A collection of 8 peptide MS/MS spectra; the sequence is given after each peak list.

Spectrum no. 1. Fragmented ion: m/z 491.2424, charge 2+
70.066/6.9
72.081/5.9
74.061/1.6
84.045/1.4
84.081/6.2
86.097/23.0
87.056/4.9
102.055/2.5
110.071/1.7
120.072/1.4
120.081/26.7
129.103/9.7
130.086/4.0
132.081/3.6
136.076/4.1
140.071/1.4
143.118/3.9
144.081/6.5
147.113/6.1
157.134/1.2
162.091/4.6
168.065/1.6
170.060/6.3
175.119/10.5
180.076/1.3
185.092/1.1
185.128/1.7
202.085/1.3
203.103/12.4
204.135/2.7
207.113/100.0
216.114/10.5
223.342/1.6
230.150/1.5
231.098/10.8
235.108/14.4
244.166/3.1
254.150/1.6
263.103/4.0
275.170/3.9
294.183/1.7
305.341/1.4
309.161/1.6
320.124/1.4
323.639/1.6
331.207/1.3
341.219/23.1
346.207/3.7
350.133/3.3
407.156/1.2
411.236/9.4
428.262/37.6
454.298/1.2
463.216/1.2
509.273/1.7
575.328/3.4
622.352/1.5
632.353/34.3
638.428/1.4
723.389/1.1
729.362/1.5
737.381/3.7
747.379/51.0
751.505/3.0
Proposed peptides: {"SFDGFPGVR": 0.99}
Mass error: -1.4 ppm; Bond coverage: 6 of 8
Fragment matches:
m/z 70.066: imm(P)
m/z 72.081: imm(V)
m/z 120.081: imm(F)
m/z 175.119: y1
m/z 207.113: a2
m/z 235.108: b2
m/z 254.150: int. PGV
m/z 263.103: int. FD
m/z 320.124: int. FDG
m/z 331.207: y3
m/z 350.133: b3
m/z 407.156: b4
m/z 411.236: y4-NH3
m/z 428.262: y4
m/z 575.328: y5
m/z 632.353: y6
m/z 729.362: y7-H2O
m/z 747.379: y7

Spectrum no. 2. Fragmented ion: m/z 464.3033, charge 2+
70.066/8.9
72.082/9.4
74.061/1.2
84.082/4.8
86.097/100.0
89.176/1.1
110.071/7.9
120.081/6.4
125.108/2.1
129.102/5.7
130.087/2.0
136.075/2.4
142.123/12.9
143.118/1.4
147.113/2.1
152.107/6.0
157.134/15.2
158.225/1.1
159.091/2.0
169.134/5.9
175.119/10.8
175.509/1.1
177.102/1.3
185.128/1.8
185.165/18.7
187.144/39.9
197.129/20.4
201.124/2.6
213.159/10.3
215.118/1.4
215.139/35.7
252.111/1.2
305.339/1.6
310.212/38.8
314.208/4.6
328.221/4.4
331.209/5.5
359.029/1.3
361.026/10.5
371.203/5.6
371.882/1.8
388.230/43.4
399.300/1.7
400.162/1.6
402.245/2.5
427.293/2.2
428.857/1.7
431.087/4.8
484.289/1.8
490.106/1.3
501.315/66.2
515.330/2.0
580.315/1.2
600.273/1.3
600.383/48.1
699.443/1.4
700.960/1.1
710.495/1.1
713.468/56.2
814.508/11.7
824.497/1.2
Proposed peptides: {"LTLVLGGVR": 0.99}
Mass error: +0.8 ppm; Bond coverage: 7 of 8
Fragment matches:
m/z 72.082: imm(V)
m/z 74.061: imm(T)
m/z 86.097: imm(L/I)
m/z 175.119: y1
m/z 185.165: int. LV-CO
m/z 187.144: a2
m/z 197.129: b2-H2O
m/z 213.159: int. LV
m/z 215.139: b2
m/z 310.212: b3-H2O
m/z 314.208: int. TLV
m/z 328.221: b3
m/z 331.209: y3
m/z 371.203: y4-NH3
m/z 388.230: y4
m/z 399.300: a4
m/z 427.293: b4
m/z 484.289: y5-NH3
m/z 501.315: y5
m/z 600.383: y6
m/z 713.468: y7
m/z 814.508: y8

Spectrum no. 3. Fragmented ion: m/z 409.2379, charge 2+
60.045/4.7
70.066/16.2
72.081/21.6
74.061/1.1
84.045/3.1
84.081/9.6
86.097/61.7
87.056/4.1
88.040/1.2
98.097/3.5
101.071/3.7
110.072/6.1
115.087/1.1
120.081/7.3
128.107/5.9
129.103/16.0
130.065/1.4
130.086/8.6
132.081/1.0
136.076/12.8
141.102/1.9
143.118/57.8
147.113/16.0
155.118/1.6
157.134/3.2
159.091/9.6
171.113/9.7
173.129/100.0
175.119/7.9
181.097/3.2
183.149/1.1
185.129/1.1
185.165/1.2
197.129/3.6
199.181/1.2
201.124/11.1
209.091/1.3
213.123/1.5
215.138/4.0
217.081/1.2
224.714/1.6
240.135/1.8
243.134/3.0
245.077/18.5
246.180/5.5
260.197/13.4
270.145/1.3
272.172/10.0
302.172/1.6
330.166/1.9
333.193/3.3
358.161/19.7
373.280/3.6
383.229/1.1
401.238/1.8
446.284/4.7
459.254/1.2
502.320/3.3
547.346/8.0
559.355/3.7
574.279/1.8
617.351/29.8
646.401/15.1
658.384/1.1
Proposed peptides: {"SIDELIK": 0.95}
Mass error: +2.4 ppm; Bond coverage: 5 of 6
Fragment matches:
m/z 60.045: a1
m/z 84.045: imm(E-H2O)
m/z 84.081: imm(K-NH3)
m/z 86.097: imm(L/I)
m/z 88.040: imm(D)
m/z 129.103: y1-H2O
m/z 130.086: y1-NH3
m/z 147.113: y1
m/z 173.129: a2
m/z 201.124: b2
m/z 215.138: int. EL-CO
m/z 217.081: int. DE-CO
m/z 243.134: int. EL
m/z 245.077: int. DE
m/z 260.197: y2
m/z 358.161: int. IDE
m/z 373.280: y3
m/z 502.320: y4
m/z 617.351: y5

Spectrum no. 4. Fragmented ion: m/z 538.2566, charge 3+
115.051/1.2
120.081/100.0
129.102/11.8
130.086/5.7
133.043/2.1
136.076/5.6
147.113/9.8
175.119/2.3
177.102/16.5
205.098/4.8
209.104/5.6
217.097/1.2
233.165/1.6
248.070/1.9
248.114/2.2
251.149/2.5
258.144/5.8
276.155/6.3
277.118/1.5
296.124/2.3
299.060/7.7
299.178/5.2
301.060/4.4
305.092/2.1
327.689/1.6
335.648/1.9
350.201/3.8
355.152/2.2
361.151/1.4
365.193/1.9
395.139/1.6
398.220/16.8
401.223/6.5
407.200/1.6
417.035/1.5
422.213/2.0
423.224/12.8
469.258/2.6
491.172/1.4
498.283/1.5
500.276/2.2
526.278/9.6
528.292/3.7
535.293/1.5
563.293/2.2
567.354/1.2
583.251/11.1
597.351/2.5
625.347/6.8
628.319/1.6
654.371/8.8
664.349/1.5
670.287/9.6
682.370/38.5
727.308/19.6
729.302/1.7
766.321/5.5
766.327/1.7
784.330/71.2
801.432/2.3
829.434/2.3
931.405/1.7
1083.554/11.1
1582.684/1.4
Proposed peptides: {"FLHAGVGFGGSC(+57.02)FEK": 0.99}
Mass error: -1.5 ppm; Bond coverage: 12 of 14
Fragment matches:
m/z 115.051: int. GG
m/z 120.081: imm(F)
m/z 129.102: y1-H2O
m/z 130.086: y1-NH3
m/z 133.043: imm(C(cam))
m/z 147.113: y1
m/z 177.102: int. GF-CO
m/z 205.098: int. GF
m/z 209.104: int. HA
m/z 233.165: a2
m/z 248.070: int. SC(+57.02)
m/z 251.149: int. LH
m/z 258.144: y2-H2O
m/z 276.155: y2
m/z 277.118: int. FE
m/z 305.092: int. GSC(+57.02)
m/z 335.648: y5^2+
m/z 355.152: y6-H2O^2+
m/z 365.193: int. HAGV
m/z 395.139: int. SC(+57.02)F
m/z 398.220: b3
m/z 423.224: y3
m/z 469.258: b4
m/z 498.283: a5
m/z 526.278: b5
m/z 583.251: y4
m/z 597.351: a6
m/z 625.347: b6
m/z 654.371: a7
m/z 670.287: y5
m/z 682.370: b7
m/z 727.308: y6
m/z 766.321: y7-H2O
m/z 784.330: y7
m/z 829.434: b8
m/z 931.405: y8

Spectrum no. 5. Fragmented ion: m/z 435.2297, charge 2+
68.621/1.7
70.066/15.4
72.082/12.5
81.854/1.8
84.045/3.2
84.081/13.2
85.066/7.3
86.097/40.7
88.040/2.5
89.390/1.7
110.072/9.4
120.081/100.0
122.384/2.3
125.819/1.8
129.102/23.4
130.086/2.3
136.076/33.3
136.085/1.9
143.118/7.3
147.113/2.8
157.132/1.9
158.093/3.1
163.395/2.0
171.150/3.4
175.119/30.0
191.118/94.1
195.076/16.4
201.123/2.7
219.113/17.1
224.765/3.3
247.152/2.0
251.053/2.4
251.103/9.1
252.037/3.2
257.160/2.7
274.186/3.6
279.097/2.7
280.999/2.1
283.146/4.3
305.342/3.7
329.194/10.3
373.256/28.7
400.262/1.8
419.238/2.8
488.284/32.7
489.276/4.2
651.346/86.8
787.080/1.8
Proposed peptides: {"AFYDVVR": 0.98}
Mass error: +0.6 ppm; Bond coverage: 5 of 6
Fragment matches:
m/z 72.082: imm(V)
m/z 88.040: imm(D)
m/z 120.081: imm(F)
m/z 136.076: imm(Y)
m/z 158.093: y1-NH3
m/z 175.119: y1
m/z 191.118: a2
m/z 219.113: b2
m/z 251.103: int. YD-CO
m/z 257.160: y2-NH3
m/z 274.186: y2
m/z 279.097: int. YD
m/z 373.256: y3
m/z 488.284: y4
m/z 651.346: y5

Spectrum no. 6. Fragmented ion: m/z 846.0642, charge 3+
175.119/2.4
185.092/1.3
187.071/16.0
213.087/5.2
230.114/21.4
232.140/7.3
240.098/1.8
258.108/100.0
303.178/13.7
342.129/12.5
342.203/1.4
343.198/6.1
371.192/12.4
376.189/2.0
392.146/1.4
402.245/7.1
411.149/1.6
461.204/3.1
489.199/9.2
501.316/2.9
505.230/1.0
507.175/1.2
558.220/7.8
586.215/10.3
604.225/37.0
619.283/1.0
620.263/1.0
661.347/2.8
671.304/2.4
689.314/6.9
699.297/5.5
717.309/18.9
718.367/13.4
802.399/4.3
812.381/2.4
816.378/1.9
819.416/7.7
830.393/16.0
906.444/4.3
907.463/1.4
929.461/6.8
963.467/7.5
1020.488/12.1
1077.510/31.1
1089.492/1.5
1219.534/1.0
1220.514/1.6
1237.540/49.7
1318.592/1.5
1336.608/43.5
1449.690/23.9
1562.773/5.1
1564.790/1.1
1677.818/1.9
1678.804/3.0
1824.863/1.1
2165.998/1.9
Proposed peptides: {"(+42.01)-SGAIPDEFDIIVC(+57.02)GGGSTGC(+57.02)VVAGR": 0.99}
Mass error: -1.0 ppm; Bond coverage: 21 of 24
Fragment matches:
m/z 175.119: y1
m/z 185.092: int. PD-CO
m/z 187.071: b2
m/z 213.087: int. PD
m/z 230.114: a3
m/z 232.140: y2
m/z 240.098: b3-H2O
m/z 258.108: b3
m/z 303.178: y3
m/z 342.129: int. PDE
m/z 342.203: int. DII
m/z 343.198: a4
m/z 371.192: b4
m/z 376.189: int. FDI
m/z 392.146: int. DEF
m/z 402.245: y4
m/z 489.199: int. PDEF
m/z 501.316: y5
m/z 505.230: int. EFDI
m/z 507.175: int. DEFD
m/z 604.225: int. PDEFD
m/z 661.347: y6
m/z 717.309: int. PDEFDI
m/z 718.367: y7
m/z 819.416: y8
m/z 830.393: y17-H2O^2+
m/z 906.444: y9
m/z 963.467: y10
m/z 1020.488: y11
m/z 1077.510: y12
m/z 1219.534: y13-H2O
m/z 1220.514: y13-NH3
m/z 1237.540: y13
m/z 1318.592: y14-H2O
m/z 1336.608: y14
m/z 1449.690: y15
m/z 1562.773: y16
m/z 1677.818: y17
m/z 1824.863: y18
m/z 2165.998: y21

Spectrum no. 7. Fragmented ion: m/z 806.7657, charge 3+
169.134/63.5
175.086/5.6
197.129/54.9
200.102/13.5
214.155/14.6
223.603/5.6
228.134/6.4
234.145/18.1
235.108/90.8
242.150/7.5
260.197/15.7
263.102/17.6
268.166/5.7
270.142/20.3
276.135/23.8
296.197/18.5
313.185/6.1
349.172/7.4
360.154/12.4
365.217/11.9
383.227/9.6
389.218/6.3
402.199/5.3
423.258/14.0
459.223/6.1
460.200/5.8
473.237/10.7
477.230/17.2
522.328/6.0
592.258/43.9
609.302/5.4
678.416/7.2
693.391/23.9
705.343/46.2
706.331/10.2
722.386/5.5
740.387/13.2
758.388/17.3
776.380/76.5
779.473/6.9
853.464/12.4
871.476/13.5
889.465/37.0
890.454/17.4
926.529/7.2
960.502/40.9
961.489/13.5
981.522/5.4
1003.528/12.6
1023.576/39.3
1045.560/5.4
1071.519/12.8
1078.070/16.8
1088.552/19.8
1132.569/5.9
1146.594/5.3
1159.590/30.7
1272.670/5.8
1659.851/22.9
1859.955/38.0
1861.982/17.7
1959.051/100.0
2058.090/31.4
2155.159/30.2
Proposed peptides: {"SSINAATLLFQLAQALALDQDSK": 0.99}
Mass error: -2.0 ppm; Bond coverage: 14 of 22
Fragment matches:
m/z 175.086: y3^2+
m/z 234.145: y2
m/z 270.142: b3-H2O
m/z 313.185: int. QLA
m/z 349.172: y3
m/z 389.218: int. LFQ
m/z 402.199: b4
m/z 459.223: y4-H2O
m/z 460.200: y4-NH3
m/z 473.237: b5
m/z 477.230: y4
m/z 592.258: y5
m/z 705.343: y6
m/z 740.387: b8-H2O
m/z 776.380: y7
m/z 853.464: b9-H2O
m/z 871.476: b9
m/z 889.465: y8
m/z 960.502: y9
m/z 1071.519: y10-NH3
m/z 1088.552: y10
m/z 1159.590: y11
m/z 1272.670: y12

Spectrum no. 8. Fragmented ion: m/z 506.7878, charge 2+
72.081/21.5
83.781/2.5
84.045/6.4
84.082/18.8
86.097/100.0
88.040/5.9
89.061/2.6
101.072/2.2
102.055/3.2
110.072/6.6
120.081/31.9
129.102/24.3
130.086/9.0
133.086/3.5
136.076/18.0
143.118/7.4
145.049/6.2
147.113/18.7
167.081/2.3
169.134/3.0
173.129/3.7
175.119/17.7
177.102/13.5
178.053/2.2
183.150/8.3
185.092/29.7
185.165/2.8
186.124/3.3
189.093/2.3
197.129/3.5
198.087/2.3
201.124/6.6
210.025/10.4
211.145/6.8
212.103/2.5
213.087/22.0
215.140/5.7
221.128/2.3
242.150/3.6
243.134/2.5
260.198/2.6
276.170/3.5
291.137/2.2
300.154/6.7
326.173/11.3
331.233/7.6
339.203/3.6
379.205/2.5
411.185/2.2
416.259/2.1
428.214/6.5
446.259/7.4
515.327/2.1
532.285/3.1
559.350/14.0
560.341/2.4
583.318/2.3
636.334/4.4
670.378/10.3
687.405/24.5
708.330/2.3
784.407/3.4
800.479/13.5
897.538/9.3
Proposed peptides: {"DPLQIDAIK": 0.99}
Mass error: +1.0 ppm; Bond coverage: 8 of 8
Fragment matches:
m/z 84.045: imm(Q-NH3)
m/z 84.082: imm(K-NH3)
m/z 86.097: imm(L/I)
m/z 88.040: a1
m/z 101.072: imm(Q)
m/z 129.102: y1-H2O
m/z 130.086: y1-NH3
m/z 147.113: y1
m/z 183.150: int. PL-CO
m/z 185.092: a2
m/z 211.145: int. PL
m/z 213.087: b2
m/z 242.150: int. LQ
m/z 260.198: y2
m/z 300.154: int. IDA
m/z 326.173: b3
m/z 331.233: y3
m/z 339.203: int. PLQ
m/z 428.214: int. QIDA
m/z 446.259: y4
m/z 559.350: y5
m/z 670.378: y6-NH3
m/z 687.405: y6
m/z 800.479: y7
m/z 897.538: y8

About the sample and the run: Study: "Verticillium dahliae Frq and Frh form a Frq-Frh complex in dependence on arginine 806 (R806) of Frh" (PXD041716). Sample organism: Verticillium dahliae JR2. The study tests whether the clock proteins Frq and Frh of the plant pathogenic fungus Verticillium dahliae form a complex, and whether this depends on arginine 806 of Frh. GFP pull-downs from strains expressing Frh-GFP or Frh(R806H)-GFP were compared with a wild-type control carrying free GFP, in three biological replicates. Digestion was done with trypsin. Instrument of acquisition: Q Exactive HF. Peaks come from MaxQuant's processed lists, in which most multiply charged fragments are given as 1+.